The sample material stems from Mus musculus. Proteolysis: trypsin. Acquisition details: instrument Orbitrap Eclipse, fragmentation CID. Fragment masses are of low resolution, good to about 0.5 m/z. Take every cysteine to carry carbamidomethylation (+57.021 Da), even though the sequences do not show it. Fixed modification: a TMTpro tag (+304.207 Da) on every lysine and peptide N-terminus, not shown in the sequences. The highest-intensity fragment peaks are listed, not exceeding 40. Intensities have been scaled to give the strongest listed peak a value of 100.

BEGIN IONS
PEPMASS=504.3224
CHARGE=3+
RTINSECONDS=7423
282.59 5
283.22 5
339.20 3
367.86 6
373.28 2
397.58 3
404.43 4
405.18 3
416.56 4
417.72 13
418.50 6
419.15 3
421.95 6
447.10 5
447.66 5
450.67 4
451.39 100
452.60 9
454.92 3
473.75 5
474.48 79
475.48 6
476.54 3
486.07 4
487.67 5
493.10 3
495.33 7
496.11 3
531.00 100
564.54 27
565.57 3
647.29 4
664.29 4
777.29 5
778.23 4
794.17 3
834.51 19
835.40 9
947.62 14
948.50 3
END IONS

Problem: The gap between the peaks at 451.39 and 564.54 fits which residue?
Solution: Gap of 113.15 observed, consistent with residue mass 113.08 for leucine or isoleucine (L/I).

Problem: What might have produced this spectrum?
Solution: MEVLGLLK
Confidence: strong, 95%

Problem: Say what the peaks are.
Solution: 367.86 (y4²⁺); 417.72 (b5²⁺); 451.39 (y1); 474.48 (b6²⁺); 531.00 (b7²⁺); 564.54 (y2); 565.57 (y2 13C); 664.29 (b3); 834.51 (b5); 835.40 (b5 13C); 947.62 (b6); 948.50 (b6 13C)

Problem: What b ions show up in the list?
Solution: b3, b5, b6 and b7.